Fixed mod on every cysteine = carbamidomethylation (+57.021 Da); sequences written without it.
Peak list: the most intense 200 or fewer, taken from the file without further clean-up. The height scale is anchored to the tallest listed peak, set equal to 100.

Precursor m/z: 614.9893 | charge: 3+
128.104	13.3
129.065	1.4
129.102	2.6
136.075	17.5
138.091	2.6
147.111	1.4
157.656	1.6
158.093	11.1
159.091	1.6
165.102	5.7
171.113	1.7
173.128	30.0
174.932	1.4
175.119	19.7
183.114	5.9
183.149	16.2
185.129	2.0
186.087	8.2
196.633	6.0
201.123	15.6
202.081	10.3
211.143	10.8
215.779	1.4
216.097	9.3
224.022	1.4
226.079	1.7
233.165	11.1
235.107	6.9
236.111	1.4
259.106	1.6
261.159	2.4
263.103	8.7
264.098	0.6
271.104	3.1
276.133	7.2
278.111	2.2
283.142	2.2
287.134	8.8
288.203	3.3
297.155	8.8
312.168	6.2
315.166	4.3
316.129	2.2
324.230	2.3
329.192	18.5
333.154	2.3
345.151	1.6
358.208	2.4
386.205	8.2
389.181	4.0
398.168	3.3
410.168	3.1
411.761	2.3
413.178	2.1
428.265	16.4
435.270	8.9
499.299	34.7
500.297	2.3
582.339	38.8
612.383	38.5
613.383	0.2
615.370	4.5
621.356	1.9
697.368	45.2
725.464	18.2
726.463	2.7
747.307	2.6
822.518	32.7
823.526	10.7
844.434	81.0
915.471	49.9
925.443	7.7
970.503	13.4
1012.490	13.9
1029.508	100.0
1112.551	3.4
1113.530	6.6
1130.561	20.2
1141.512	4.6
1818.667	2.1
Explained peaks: 612.383 [y6] | 499.299 [y5] | 822.518 [y8] | 175.119 [y1] | 329.192 [y3] | 725.464 [y7] | 136.075 [Imm-Y] | 428.265 [y4] | 158.093 [y1-NH3] | 823.526 [y8 iso1] | 276.133 [b2] | 312.168 [y3-NH3] | 165.102 [y3++] | 398.168 [internal-SYF] | 726.463 [y7 iso1] | 411.761 [y8++] | 324.230 [internal-PLL] | 345.151 [b3-H2O] | 259.106 [b2-NH3] | 613.383 [y6 iso1]
Putative peptide: FQSYFYNAPLLAVPGR [99%]
Theoretical neutral mass: 1841.9465 Da; Precursor error: -0.2 ppm; Cleavages seen: 8 of 15; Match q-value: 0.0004; Residues the ladder does not order: F1-Q2, S3-A8, P14-G15
Looks chimeric with: VTNAFDFFLR, 2+, precursor 615.32. Ions: 201.123 [b2] | 288.203 [y2] | 315.166 [b3] | 386.205 [b4] | 435.270 [y3] | 582.339 [y4] | 697.368 [y5] | 844.434 [y6] | 915.471 [y7] | 1029.508 [y8] | 1130.561 [y9]

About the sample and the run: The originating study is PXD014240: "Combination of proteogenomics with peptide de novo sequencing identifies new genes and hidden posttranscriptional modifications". Organism of origin: Sordaria macrospora. Proteolysis was carried out with trypsin.